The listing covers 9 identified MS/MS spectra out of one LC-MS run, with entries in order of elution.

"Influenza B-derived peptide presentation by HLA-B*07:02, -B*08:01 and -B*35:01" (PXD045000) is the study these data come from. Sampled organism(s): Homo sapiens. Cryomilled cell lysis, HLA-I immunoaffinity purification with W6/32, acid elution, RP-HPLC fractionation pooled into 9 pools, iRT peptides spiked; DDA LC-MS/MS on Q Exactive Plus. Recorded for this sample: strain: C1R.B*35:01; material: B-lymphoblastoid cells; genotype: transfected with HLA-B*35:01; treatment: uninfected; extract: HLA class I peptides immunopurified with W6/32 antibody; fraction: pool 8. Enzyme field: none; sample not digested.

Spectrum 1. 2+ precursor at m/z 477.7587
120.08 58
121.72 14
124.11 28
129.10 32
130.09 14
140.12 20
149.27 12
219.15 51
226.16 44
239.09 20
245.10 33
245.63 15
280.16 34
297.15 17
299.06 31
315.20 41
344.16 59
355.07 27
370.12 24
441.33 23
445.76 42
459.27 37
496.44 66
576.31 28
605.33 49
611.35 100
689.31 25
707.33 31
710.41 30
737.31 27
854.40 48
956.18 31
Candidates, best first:
1) M(ox)PVPAQPKA [very likely]
Chemical formula: C42H71N11O12S
Matched peaks: [(245.10, "b2"), (280.16, "b3-CH4SO"), (297.15, "int. PAQ"), (315.20, "y3"), (344.16, "b3"), (445.76, "p-CH4SO^2+"), (576.31, "b6-CH4SO"), (611.35, "y6")]

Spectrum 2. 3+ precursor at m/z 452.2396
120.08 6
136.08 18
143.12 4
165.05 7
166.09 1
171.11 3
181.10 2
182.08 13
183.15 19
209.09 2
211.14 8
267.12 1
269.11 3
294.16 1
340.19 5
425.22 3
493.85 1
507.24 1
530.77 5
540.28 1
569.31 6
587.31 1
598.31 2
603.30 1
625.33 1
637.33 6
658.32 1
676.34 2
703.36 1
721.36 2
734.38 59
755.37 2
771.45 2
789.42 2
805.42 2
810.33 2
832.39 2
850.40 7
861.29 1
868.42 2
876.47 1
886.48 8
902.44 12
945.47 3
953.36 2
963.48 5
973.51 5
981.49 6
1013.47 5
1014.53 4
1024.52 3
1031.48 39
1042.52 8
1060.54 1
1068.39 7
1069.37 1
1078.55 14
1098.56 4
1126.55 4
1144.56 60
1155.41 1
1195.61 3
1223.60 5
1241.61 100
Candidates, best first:
1) LPLEFRKDSSY [near certain]
Chemical formula: C62H95N15O19
Matched peaks: [(136.08, "Y immonium"), (182.08, "y1"), (183.15, "a2"), (211.14, "b2"), (269.11, "y2"), (340.19, "int. PLE"), (507.24, "y8-H2O^2+"), (587.31, "b10^2+"), (755.37, "y6"), (771.45, "int. PLEFRK"), (902.44, "y7"), (1013.47, "y8-H2O"), (1031.48, "y8"), (1126.55, "y9-H2O"), (1144.56, "y9"), (1223.60, "y10-H2O"), (1241.61, "y10")]

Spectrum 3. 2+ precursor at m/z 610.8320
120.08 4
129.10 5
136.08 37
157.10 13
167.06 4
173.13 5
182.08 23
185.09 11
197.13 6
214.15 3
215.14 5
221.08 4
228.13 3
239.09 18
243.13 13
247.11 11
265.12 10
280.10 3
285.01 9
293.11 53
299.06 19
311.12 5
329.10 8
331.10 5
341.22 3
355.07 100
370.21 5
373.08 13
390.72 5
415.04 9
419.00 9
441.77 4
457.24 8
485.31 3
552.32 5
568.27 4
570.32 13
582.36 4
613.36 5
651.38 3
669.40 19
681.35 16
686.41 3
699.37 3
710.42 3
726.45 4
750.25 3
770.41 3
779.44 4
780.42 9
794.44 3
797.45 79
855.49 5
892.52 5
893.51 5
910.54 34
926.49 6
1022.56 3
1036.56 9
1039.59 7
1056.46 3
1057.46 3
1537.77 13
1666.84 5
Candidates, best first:
1) SPSGKLVQIEY [near certain]
Chemical formula: C55H89N13O18
Matched peaks: [(136.08, "Y immonium"), (157.10, "a2"), (182.08, "y1"), (185.09, "b2"), (215.14, "int. IE-CO"), (228.13, "int. VQ"), (243.13, "int. IE"), (293.11, "y2-H2O"), (311.12, "y2"), (341.22, "int. LVQ"), (370.21, "int. PSGK"), (390.72, "b8-NH3^2+"), (457.24, "b5"), (552.32, "b6-H2O"), (570.32, "b6"), (582.36, "int. PSGKLV"), (651.38, "b7-H2O"), (669.40, "b7"), (779.44, "b8-H2O"), (780.42, "b8-NH3"), (797.45, "b8"), (892.52, "y7"), (893.51, "b9-NH3"), (910.54, "b9"), (1022.56, "b10-NH3"), (1036.56, "y9")]

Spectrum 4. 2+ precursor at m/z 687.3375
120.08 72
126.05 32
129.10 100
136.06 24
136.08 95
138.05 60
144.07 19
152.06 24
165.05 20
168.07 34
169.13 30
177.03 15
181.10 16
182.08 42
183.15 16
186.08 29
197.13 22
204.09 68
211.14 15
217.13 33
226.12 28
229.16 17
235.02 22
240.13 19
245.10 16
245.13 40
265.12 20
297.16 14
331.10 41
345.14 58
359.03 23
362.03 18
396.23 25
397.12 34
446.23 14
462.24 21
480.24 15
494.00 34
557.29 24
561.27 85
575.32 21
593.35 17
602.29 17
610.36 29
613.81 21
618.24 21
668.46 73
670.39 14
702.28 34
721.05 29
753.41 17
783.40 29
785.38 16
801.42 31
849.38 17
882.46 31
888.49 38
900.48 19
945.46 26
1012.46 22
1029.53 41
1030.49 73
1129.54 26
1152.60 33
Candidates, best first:
1) FPVEEKAVEYY [near certain]
Chemical formula: C66H92N12O20
Matched peaks: [(120.08, "F immonium"), (136.08, "Y immonium"), (182.08, "y1"), (217.13, "a2"), (245.13, "b2"), (345.14, "y2"), (602.29, "b5"), (613.81, "y10^2+"), (783.40, "b7-H2O"), (801.42, "b7"), (882.46, "b8-H2O"), (900.48, "b8"), (1012.46, "y8-H2O"), (1029.53, "b9"), (1030.49, "y8"), (1129.54, "y9")]

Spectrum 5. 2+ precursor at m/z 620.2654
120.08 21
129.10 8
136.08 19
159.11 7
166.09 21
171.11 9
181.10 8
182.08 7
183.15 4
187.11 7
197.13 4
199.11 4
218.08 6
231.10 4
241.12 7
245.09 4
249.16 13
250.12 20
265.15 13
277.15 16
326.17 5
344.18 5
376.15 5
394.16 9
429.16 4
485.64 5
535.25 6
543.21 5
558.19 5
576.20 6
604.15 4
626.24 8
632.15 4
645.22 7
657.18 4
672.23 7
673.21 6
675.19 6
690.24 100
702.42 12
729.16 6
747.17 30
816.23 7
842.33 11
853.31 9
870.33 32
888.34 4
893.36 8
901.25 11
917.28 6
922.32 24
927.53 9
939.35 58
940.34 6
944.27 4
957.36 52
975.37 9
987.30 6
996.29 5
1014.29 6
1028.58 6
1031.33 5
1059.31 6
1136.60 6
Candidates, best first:
1) M(ox)PDSENPTSVF [near certain]
Chemical formula: C52H78N12O21S
Matched peaks: [(120.08, "F immonium"), (166.09, "y1"), (181.10, "b2-CH4SO"), (245.09, "b2"), (265.15, "y2"), (558.19, "b5-H2O"), (576.20, "b5"), (626.24, "b6-CH4SO"), (672.23, "b6-H2O"), (673.21, "b6-NH3"), (690.24, "b6"), (870.33, "b8-H2O"), (888.34, "b8"), (957.36, "b9-H2O"), (975.37, "b9")]

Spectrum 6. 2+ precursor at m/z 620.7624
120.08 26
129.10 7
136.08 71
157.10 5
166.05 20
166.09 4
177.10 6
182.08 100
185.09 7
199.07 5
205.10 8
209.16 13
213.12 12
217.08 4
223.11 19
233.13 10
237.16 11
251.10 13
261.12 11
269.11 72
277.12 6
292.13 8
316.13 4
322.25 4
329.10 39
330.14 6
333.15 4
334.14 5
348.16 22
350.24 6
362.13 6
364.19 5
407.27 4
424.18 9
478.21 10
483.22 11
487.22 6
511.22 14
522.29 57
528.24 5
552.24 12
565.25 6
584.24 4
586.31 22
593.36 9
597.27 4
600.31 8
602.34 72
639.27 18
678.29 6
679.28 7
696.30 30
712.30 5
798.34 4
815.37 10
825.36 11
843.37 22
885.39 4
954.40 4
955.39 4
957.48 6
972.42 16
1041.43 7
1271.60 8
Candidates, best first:
1) SPYYQGFESY [near certain]
Chemical formula: C59H73N11O19
Matched peaks: [(136.08, "Y immonium"), (157.10, "a2"), (177.10, "int. GF-CO"), (182.08, "y1"), (185.09, "b2"), (199.07, "int. ES-H2O"), (205.10, "int. GF"), (217.08, "int. ES"), (233.13, "int. PY-CO"), (251.10, "y2-H2O"), (261.12, "int. PY"), (269.11, "y2"), (277.12, "int. FE"), (292.13, "int. YQ"), (316.13, "int. GFE-H2O"), (330.14, "b3-H2O"), (333.15, "int. QGF"), (334.14, "int. GFE"), (348.16, "b3"), (424.18, "int. PYY"), (483.22, "a4"), (511.22, "b4"), (552.24, "int. PYYQ"), (584.24, "y5-H2O"), (639.27, "b5"), (678.29, "b6-H2O"), (679.28, "b6-NH3"), (696.30, "b6"), (712.30, "y6-H2O"), (815.37, "a7"), (825.36, "b7-H2O"), (843.37, "b7"), (954.40, "b8-H2O"), (955.39, "b8-NH3"), (972.42, "b8"), (1041.43, "b9-H2O")]

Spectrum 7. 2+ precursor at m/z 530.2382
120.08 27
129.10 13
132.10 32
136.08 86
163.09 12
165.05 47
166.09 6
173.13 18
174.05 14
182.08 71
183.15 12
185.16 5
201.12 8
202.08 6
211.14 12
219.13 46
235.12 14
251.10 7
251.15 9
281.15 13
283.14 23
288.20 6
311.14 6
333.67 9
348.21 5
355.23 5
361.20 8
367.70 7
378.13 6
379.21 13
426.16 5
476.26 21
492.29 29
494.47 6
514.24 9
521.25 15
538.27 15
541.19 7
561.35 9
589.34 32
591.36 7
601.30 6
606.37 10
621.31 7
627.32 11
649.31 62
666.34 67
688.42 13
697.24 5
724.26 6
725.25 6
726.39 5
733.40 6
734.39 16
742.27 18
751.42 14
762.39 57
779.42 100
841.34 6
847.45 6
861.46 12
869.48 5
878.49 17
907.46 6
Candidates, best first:
1) YFDDSNVSL [near certain]
Chemical formula: C47H66N10O18
Matched peaks: [(120.08, "F immonium"), (132.10, "y1"), (136.08, "Y immonium"), (201.12, "y2-H2O"), (219.13, "y2"), (283.14, "a2"), (311.14, "b2"), (378.13, "int. FDD"), (426.16, "b3"), (541.19, "b4"), (742.27, "b6"), (841.34, "b7")]

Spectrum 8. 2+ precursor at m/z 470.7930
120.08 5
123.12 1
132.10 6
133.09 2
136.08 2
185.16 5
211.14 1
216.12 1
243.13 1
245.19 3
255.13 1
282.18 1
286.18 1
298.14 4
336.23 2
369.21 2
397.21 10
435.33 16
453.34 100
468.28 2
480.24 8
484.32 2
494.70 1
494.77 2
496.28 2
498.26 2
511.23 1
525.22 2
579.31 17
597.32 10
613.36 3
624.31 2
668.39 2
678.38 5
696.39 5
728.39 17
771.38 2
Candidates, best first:
1) VPAEVTVIL [very likely]
Chemical formula: C44H77N9O13
Matched peaks: [(132.10, "y1"), (245.19, "y2"), (369.21, "a4"), (397.21, "b4"), (468.28, "a5"), (496.28, "b5"), (498.26, "int. PAEVT"), (579.31, "b6-H2O"), (597.32, "b6"), (678.38, "b7-H2O"), (696.39, "b7")]

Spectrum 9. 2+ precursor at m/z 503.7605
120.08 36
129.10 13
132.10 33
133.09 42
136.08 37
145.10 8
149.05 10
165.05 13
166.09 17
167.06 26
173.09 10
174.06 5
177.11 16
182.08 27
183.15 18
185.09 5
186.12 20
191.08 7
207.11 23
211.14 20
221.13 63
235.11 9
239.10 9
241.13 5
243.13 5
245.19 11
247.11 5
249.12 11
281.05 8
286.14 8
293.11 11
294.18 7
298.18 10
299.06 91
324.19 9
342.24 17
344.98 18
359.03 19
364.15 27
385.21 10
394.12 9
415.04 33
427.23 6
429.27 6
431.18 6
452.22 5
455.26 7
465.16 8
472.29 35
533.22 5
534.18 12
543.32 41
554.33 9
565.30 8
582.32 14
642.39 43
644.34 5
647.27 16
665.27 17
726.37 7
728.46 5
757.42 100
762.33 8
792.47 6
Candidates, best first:
1) AYDDLSPLL [near certain]
Chemical formula: C46H71N9O16
Matched peaks: [(132.10, "y1"), (136.08, "Y immonium"), (207.11, "a2"), (235.11, "b2"), (245.19, "y2"), (342.24, "y3"), (429.27, "y4"), (465.16, "b4"), (647.27, "b6-H2O"), (665.27, "b6"), (762.33, "b7")]